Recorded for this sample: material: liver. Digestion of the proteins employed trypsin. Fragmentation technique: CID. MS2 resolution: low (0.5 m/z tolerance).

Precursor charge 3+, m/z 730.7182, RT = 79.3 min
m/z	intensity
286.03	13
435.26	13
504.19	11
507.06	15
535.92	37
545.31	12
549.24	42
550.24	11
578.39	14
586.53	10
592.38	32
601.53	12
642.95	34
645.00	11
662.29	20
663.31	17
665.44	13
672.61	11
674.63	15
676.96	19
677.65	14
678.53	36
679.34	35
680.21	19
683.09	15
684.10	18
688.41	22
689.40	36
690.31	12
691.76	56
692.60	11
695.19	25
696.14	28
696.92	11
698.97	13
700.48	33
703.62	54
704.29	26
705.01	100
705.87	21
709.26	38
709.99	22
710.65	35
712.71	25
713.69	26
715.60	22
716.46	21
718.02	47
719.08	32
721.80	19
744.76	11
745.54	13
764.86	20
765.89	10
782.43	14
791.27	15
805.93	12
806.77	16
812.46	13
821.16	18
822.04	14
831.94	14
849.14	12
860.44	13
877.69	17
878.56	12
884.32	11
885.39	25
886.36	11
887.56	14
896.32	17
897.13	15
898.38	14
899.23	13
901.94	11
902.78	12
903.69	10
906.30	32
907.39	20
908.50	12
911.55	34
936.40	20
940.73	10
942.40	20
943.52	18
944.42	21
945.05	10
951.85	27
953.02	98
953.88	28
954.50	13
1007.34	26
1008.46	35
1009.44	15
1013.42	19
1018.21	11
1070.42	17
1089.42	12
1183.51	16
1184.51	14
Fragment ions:
435.26  y3
549.24  y4
662.29  y5
791.27  y6
906.30  y7
1007.34  y8
710.65  y12++
831.94  y14++
896.32  y15++
953.02  y16++
678.53  y17+++
286.03  b2
884.32  b7
1013.42  b8
1070.42  b9
535.92  b9++
1183.51  b10
592.38  b10++
642.95  b11++
700.48  b12++
764.86  b13++
951.85  b16++
1008.46  b17++
550.24  y4 isotope
907.39  y7 isotope
1184.51  b10 isotope
Top hit: [Carbamidomethyl]-VELESRLEGLTDEINFLR
P(correct): 0.50
Also possible: VE[Carbamidomethyl]LESRLEGLTDEINFLR (0.15)
Localization is not certain.